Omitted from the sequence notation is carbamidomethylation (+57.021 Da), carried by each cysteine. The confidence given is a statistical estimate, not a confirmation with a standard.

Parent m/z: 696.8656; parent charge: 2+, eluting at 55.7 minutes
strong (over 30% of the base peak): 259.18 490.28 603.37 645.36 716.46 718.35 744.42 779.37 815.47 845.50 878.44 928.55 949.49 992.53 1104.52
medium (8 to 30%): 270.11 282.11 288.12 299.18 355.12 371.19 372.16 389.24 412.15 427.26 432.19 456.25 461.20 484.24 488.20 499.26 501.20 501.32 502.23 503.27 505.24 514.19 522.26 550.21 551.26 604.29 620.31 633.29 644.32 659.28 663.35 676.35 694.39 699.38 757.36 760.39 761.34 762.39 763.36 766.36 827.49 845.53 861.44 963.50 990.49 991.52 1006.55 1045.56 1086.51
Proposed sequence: ASELM(ox)ELLTLEK - secure, 99%
Modified residues: oxidation on M5; Intensity explained: 25%; Cleavages seen: 7 of 11; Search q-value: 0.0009; Observed mass: 1391.717 Da; Order not fixed by the main ion series: A1-E3, L10-K12
Peak assignments: [(270.11, "b3-H2O"), (288.12, "b3"), (389.24, "y3"), (484.24, "b5-CH4SO"), (490.28, "y4"), (603.37, "y5"), (716.46, "y6"), (827.49, "y7-H2O"), (845.50, "y7"), (992.53, "y8")]

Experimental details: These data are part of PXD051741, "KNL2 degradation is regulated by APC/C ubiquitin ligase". Organism(s): Arabidopsis thaliana. Conditions of this sample: extract: IgG bead affinity purification, in-gel tryptic digest. Digestion of the proteins employed trypsin. The mass spectrometer was maXis.